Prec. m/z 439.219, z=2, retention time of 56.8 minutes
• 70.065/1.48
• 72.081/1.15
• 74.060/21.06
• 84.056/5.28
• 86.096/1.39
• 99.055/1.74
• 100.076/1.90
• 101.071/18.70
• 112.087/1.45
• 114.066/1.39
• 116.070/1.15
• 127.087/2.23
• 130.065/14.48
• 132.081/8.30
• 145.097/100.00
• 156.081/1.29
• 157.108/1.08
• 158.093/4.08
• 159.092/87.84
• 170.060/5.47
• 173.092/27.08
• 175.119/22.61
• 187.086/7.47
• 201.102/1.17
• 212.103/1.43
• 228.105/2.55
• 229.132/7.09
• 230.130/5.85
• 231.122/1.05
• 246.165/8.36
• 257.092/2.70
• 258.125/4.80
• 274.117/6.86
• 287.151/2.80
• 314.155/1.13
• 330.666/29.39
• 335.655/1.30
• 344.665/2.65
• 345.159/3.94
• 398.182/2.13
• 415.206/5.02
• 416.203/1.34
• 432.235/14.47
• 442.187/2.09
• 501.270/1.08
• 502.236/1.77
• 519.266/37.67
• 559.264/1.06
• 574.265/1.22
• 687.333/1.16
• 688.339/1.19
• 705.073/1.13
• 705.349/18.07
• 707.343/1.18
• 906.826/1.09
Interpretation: TAWSWAR [confident]
Matched intensity: 73%; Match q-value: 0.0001; Order taken from the database: T1-A2, W5-A6
Fragment matches:
175.119 y1+
432.235 y3+
519.266 y4+
705.349 y5+
173.092 b2+
157.108 y1-H2O+
158.093 y1-NH3+
229.132 y2-NH3+
415.206 y3-NH3+
502.236 y4-NH3+
687.333 y5-H2O+
344.665 y5-NH3++
74.060 a1+
145.097 a2+
230.130 int AW-CO
258.125 int AW
274.117 int WS
345.159 int AWS
112.087 R-NH3 immonium
159.092 W immonium

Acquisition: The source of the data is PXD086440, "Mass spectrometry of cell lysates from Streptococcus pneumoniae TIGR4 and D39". The study's record names Streptococcus pneumoniae TIGR4 and Streptococcus pneumoniae D39. Sample conditions: strain: TIGR4; genotype: wild type; material: cell lysate; extract: size-exclusion fractions 4-5, >10 kDa, SDS-PAGE band. Proteolytic enzyme: trypsin. Instrument: Q Exactive HF.